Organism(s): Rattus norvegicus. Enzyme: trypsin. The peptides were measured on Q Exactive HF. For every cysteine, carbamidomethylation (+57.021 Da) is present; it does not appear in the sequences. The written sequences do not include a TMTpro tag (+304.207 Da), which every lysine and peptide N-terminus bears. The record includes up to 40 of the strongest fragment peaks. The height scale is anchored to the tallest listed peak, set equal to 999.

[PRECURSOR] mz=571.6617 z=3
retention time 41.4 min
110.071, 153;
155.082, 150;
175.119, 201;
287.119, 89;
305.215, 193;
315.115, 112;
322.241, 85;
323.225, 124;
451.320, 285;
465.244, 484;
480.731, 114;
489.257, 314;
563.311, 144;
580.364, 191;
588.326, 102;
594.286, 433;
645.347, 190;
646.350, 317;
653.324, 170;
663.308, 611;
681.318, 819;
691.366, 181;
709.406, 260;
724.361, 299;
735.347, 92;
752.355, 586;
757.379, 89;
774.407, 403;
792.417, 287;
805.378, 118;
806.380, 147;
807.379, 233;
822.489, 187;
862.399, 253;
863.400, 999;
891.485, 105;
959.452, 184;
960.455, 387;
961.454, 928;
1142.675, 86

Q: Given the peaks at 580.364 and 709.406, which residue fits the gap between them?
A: A residue mass of 129.043, that of glutamate (E), matches the observed gap of 129.042.

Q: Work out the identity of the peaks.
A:
305.215  whole tag
451.320  y1
563.311  b3
580.364  y2
691.366  b4
709.406  y3
774.407  b5-H2O
792.417  b5
822.489  y4
891.485  b6

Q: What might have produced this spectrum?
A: SNGQTVIEEK
How sure: confident

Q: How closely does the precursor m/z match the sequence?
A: Against the calculated m/z of 571.6607, the error is +1.8 ppm.